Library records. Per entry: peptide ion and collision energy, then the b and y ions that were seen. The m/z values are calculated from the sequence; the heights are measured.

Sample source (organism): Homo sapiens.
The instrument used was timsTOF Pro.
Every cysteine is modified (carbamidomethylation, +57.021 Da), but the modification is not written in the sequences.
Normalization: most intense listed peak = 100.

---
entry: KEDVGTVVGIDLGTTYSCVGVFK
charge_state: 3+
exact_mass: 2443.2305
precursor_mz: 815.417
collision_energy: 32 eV
peaks:
  294.181: 20  # y2
  355.189: 28  # y6^2
  365.193: 32  # b7^2
  393.250: 34  # y3
  443.237: 27  # b9^2
  450.271: 43  # y4
  472.240: 16  # b4
  480.236: 30  # y8^2
  499.779: 52  # b10^2
  529.262: 18  # b5
  530.760: 51  # y9^2
  549.340: 35  # y5
  557.293: 100  # b11^2
  581.284: 28  # y10^2
  609.795: 25  # y11^2
  613.835: 78  # b12^2
  630.309: 24  # b6
  642.346: 29  # b13^2
  666.337: 42  # y12^2
  692.870: 29  # b14^2
  709.370: 52  # y6
  729.378: 34  # b7
  743.393: 40  # b15^2
  780.392: 21  # y14^2
  796.402: 45  # y7
  824.925: 21  # b16^2
  828.446: 34  # b8
  858.437: 31  # y16^2
  868.441: 20  # b17^2
  885.468: 14  # b9
  907.971: 52  # y17^2
  948.456: 32  # b18^2
  959.466: 44  # y8
  998.552: 28  # b10
  1060.513: 25  # y9
  1076.036: 21  # b21^2
  1113.579: 24  # b11
  1161.561: 9  # y10
  1218.582: 28  # y11
  1226.663: 8  # b12
  1283.684: 17  # b13
  1331.666: 16  # y12

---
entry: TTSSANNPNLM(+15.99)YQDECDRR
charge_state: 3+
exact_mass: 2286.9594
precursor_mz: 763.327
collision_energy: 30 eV
peaks:
  303.642: 70  # y4^2
  489.707: 55  # y7^2
  676.290: 53  # b7
  758.319: 44  # y11^2
  806.846: 100  # y12^2
  863.867: 49  # y13^2
  920.889: 34  # y14^2
  956.407: 47  # y15^2
  999.923: 44  # y16^2
  1043.439: 62  # y17^2

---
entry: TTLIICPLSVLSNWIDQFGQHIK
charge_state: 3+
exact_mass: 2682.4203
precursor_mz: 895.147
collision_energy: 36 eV
peaks:
  316.187: 88  # b3
  429.271: 63  # b4
  542.355: 41  # b5
  582.336: 58  # y5
  702.385: 83  # b6
  857.463: 25  # y7
  972.490: 25  # y8
  991.528: 100  # y17^2
  1071.544: 52  # y18^2
  1098.623: 17  # b10
  1128.086: 28  # y19^2
  1241.170: 67  # y21^2

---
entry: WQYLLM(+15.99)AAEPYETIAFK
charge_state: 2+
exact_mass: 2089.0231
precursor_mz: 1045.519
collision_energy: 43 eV
peaks:
  294.181: 62  # y2
  315.145: 47  # b2
  365.218: 100  # y3
  478.208: 38  # b3
  478.302: 26  # y4
  579.350: 29  # y5
  591.293: 58  # b4
  704.377: 31  # b5
  708.393: 21  # y6
  851.412: 4  # b6
  922.449: 22  # b7
  968.509: 49  # y8
  993.486: 17  # b8
  1097.551: 35  # y9
  1122.529: 16  # b9
  1168.589: 34  # y10
  1239.626: 12  # y11
  1382.645: 21  # b11
  1386.661: 6  # y12
  1499.745: 9  # y13

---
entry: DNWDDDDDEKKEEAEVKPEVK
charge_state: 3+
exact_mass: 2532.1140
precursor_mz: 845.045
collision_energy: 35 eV
peaks:
  450.263: 63  # y8^2
  472.277: 66  # y4
  531.183: 36  # b4
  771.922: 100  # y13^2
  828.483: 92  # y7
  899.520: 28  # y8
  1059.490: 48  # y18^2